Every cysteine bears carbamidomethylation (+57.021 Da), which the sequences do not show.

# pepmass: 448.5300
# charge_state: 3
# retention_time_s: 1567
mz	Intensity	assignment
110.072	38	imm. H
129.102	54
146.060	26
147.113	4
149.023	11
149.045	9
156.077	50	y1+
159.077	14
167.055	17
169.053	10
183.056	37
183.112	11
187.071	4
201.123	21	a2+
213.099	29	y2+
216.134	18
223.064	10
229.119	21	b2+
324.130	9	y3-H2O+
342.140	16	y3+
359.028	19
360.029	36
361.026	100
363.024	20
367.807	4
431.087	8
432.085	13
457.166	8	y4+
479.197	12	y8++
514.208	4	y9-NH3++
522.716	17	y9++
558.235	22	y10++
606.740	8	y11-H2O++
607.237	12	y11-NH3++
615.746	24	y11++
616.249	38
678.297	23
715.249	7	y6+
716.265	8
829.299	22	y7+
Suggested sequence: IDASKNEEDEGH [firm, 99%]
Precursor error: +3.3 ppm; From protein: Heterogeneous nuclear ribonucleoprotein D0 (HNRNPD, Q14103); Residues: 68-79; Observed mass: 1342.568 Da; Stretches of unproven order: none

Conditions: The sample was taken from Homo sapiens. Sample conditions: material: prostate tissue, formalin-fixed paraffin-embedded; method: Super-SILAC spike-in standard, SAX fractionation, Q Exactive; extract: whole cell protein extract, FASP digest. Ions fragmented via HCD.